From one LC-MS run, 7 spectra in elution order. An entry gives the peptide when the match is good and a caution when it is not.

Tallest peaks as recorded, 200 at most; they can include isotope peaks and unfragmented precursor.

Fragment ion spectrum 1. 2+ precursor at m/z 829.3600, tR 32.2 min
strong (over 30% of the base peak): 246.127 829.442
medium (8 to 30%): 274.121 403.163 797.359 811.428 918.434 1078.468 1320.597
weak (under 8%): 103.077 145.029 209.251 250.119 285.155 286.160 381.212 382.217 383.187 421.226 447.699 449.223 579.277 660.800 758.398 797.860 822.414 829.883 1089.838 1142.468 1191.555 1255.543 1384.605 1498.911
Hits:
  C[+57.0215]IELC[+57.0215]C[+57.0215]GSVKEM[+15.9949]R - 0.90
PTMs: carbamidomethylation on C1, carbamidomethylation on C5, carbamidomethylation on C6 and oxidation on M12
Formula: C64H112N20O23S4
Matched intensity: 45%
Precursor neutral mass: 1656.705 Da
Assigned peaks: 246.127: a(2), 403.163: b(3), 274.121: b(2), 1078.468: y(9)-64, 797.359: prec-64(2+), 1320.597: y(11)-64, 1142.468: y(9), 1191.555: y(10)-64, 797.860: prec-64(2+)+i, 822.414: y(7), 1384.605: y(11), 1255.543: y(10)

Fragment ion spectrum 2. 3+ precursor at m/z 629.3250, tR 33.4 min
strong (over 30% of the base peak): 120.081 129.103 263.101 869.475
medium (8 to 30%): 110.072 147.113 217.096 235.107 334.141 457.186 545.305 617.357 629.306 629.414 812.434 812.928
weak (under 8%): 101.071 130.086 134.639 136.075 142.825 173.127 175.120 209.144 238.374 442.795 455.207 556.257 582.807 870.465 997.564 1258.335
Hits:
  FDATSMHVKPQVAAQQK - 0.90
PTMs: none
Formula: C82H132N24O25S
Matched intensity: 75%
Precursor neutral mass: 1884.953 Da
Assigned peaks: 120.081: Imm-F, 263.101: b(2), 129.103: y(1)-18, 869.475: y(8), 235.107: a(2), 110.072: Imm-H, 617.357: y(11)(2+), 812.434: y(15)(2+), 545.305: y(5), 147.113: y(1), 457.186: int. TSMH, 334.141: b(3), 997.564: y(9), 455.207: int. SMHV, 101.071: Imm-Q, 130.086: y(1)-17

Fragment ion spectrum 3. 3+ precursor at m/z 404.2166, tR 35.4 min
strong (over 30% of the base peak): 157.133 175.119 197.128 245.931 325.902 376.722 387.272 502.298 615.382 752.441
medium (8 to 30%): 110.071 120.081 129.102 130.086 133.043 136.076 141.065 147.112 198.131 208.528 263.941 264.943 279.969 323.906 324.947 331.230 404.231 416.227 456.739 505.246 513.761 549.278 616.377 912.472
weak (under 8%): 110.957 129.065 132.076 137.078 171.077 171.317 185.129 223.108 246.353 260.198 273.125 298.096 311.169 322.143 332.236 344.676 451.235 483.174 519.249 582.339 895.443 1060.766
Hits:
  LANC[+57.0215]HLDLVR - 0.99
PTMs: carbamidomethylation on C4
Formula: C51H87N17O15S
Matched intensity: 43%
Precursor neutral mass: 1209.628 Da
Assigned peaks: 615.382: y(5), 175.119: y(1), 752.441: y(6), 502.298: y(4), 157.133: a(2), 387.272: y(3), 376.722: y(6)(2+), 110.071: Imm-H, 549.278: y(9)(2+), 456.739: y(7)(2+), 912.472: y(7), 505.246: y(8)-17(2+), 513.761: y(8)(2+), 133.043: Imm-C(cam), 185.129: b(2), 483.174: int. ANC[+57.0215]H, 895.443: y(7)-17, 298.096: int. C[+57.0215]H

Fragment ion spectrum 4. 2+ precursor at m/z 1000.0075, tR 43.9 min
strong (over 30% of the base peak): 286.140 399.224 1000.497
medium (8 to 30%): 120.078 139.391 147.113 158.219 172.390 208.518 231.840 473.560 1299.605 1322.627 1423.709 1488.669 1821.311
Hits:
  ADVIITSGGVSM[+15.9949]GEKDYLK - 0.60
Precursor neutral mass: 1998.000 Da
Assigned peaks: 286.140: b(3), 399.224: b(4), 1423.709: y(14)-64, 147.113: y(1), 1299.605: y(12)

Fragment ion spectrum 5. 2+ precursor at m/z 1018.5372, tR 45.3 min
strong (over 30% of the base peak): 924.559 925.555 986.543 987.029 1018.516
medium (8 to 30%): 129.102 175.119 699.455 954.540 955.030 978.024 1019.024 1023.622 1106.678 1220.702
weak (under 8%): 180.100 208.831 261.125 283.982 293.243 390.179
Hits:
  IM[+15.9949]ESFKNM[+15.9949]VPQQALVIR - 0.90
PTMs: oxidation on M2 and oxidation on M8
Formula: C89H150N24O26S2
Matched intensity: 47%
Precursor neutral mass: 2035.060 Da
Assigned peaks: 924.559: y(8), 925.555: y(8)+i, 1220.702: y(11)-64, 1023.622: y(9), 699.455: y(6), 175.119: y(1), 261.125: b(2), 390.179: int. KNM[+15.9949]

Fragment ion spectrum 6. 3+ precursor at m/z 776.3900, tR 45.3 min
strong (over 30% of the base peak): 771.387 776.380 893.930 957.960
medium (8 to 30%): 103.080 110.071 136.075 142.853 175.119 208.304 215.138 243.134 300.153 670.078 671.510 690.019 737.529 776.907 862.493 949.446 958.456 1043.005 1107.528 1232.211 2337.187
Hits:
  IEGIQNMPNVRDHDASVYLR - 0.90
PTMs: none
Formula: C99H159N31O32S
Matched intensity: 73%
Precursor neutral mass: 2326.148 Da
Assigned peaks: 776.380: prec(3+), 771.387: y(13)(2+), 893.930: y(15)(2+), 957.960: y(16)(2+), 1043.005: y(18)(2+), 136.075: Imm-Y, 215.138: a(2), 958.456: y(16)(2+)+i, 1107.528: y(19)(2+), 243.134: b(2), 300.153: b(3), 175.119: y(1), 949.446: y(16)-17(2+), 110.071: Imm-H

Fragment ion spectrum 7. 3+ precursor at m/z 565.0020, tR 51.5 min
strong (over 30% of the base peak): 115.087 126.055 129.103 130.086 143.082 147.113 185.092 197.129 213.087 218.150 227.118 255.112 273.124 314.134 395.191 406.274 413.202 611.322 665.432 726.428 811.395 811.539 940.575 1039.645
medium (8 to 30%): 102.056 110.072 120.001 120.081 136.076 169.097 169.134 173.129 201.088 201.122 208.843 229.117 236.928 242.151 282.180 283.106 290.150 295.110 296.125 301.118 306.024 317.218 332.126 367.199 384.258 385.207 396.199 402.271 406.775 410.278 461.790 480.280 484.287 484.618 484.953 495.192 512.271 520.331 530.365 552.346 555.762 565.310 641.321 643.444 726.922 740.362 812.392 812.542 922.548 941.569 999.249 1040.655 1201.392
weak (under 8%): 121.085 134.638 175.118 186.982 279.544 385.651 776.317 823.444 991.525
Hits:
  AAVPDTVVEPALKAALK - 0.98
PTMs: none
Formula: C77H133N19O23
Matched intensity: 46%
Precursor neutral mass: 1691.984 Da
Assigned peaks: 314.134: int. PDT, 811.539: y(8), 143.082: b(2), 129.103: y(1)-18, 940.575: y(9), 406.274: y(8)(2+), 413.202: int. VPDT, 1039.645: y(10), 147.113: y(1), 115.087: a(2), 726.428: y(14)(2+), 130.086: y(1)-17, 812.542: y(8)+i, 512.271: int. PDTVV, 242.151: b(3), 1040.655: y(10)+i, 402.271: y(4), 643.444: y(6), 484.618: y(14)(3+), 102.056: Imm-E, 484.953: y(14)(3+)+i, 520.331: y(10)(2+), 296.125: int. PDT-18, 552.346: int. PALKAA, 282.180: int. PAL, 410.278: int. PALK, 406.775: y(8)(2+)+i, 384.258: y(4)-18, 530.365: y(5), 461.790: y(9)-18(2+)

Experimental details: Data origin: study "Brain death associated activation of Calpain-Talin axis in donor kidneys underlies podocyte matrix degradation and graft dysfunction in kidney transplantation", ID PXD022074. The sample was obtained from Homo sapiens. Experimental condition: run type: fraction series; material: kidney cortex biopsy, pooled; fraction: gel slice 08. Proteolysis was carried out with trypsin. For these measurements the instrument was Q Exactive HF.